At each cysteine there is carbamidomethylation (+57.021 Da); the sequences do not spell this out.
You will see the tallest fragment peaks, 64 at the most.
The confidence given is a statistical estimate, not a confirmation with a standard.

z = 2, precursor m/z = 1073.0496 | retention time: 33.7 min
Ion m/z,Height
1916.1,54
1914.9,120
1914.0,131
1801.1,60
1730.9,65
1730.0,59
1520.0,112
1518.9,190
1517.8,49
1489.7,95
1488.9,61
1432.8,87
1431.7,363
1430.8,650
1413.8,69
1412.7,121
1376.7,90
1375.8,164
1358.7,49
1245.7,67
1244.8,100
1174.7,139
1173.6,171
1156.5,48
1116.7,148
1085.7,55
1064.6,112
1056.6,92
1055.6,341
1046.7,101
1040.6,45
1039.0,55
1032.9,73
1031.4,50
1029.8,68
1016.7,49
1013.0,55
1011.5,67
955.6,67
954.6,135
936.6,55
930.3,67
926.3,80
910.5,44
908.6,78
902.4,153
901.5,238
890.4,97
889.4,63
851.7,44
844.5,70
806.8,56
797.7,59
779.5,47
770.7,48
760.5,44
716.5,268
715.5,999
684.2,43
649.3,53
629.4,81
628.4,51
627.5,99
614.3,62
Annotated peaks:
y7 715.5
y8 844.5
y9 901.5
y12 1173.6
y14 1375.8
y15 1488.9
b12 1244.8
b14 1430.8
b17 1730.0
b19 1914.0
y14-NH3 1358.7
b9-H2O 954.6
b14-H2O 1412.7
a6 629.4
b11 or y11 1116.7
y7 iso1 716.5
y9 iso1 902.4
y12 iso1 1174.7
b12 iso1 1245.7
y14 iso1 1376.7
b14 iso1 1431.7
b17 iso1 1730.9
b19 iso1 1914.9
Matches: {"DSELVIITTGSQGEPMAALGR": "99%"}
Modified residues: none; Elemental formula: C90H153N25O33S; Calculated mass: 2144.0783 Da; Error: +2.9 ppm; Intensity explained: 59%; Cleavages seen: 8 of 20; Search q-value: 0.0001; Source protein: Ribonuclease J (rnj, A0ABT5UKA3); Position in protein: 318-338; Taxon: Eubacterium limosum; Measured neutral mass: 2144.085 Da; Residues whose order the peaks leave open: D1-I6, G10-Q12, P15-A17, A18-L19, G20-R21

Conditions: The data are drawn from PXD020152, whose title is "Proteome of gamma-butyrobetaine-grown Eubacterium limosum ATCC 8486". Sample source (organism): Eubacterium limosum. Cleaved with trypsin. Which instrument? Orbitrap Fusion. Low-resolution MS/MS; allow 0.5 m/z on fragment masses.